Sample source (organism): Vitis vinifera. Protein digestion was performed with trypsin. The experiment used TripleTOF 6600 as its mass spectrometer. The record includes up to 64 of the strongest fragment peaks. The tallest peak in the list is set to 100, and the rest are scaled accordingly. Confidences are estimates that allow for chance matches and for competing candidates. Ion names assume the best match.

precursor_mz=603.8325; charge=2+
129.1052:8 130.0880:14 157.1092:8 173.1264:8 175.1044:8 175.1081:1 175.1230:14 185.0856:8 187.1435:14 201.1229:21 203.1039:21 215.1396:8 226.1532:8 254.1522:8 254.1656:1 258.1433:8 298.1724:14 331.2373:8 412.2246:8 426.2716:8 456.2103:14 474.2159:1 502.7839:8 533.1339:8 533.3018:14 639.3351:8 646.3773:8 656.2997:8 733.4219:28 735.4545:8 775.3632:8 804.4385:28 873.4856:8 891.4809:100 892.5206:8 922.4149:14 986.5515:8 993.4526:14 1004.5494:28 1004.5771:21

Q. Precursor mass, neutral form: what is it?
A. Computed: 1205.650 Da. Method: (m/z − 1.00728) × 2.

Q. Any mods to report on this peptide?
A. No, none to report.

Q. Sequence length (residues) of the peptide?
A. 12 amino acid residues.

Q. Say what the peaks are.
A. 331.2373 is y3 +LAK, 533.3018 is y5 +SD, 646.3773 is y6 +I, 733.4219 is y7 +S, 804.4385 is y8 +A, 891.4809 is y9 +S, 1004.5494 is y10 +I, 502.7839 is y10^2, 203.1039 is b2 +TT, 129.1052 is y1-H2O, 130.0880 is y1-NH3, 201.1229 is y2-NH3, 873.4856 is y9-H2O, 986.5515 is y10-H2O, 185.0856 is b2-H2O, 298.1724 is b3-H2O, 175.1081 is a2, 187.1435 is int TI-CO, 215.1396 is int TI

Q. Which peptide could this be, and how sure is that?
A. TTISASISDLAK
Match confidence: very strong

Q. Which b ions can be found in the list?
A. b2.

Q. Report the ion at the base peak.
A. The ion y9 accounts for m/z 891.4809: the last 9 residues (SASISDLAK), charge 1+.

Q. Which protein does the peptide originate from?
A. Alpha-galactosidase (VitviT2T_000607, A0ABY9BDB9), residues 586 to 597; it is shared, with other genes numbering 2.

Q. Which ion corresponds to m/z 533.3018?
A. Assignment for m/z 533.3018: y5, i.e. the last 5 residues (SDLAK), charge 1+.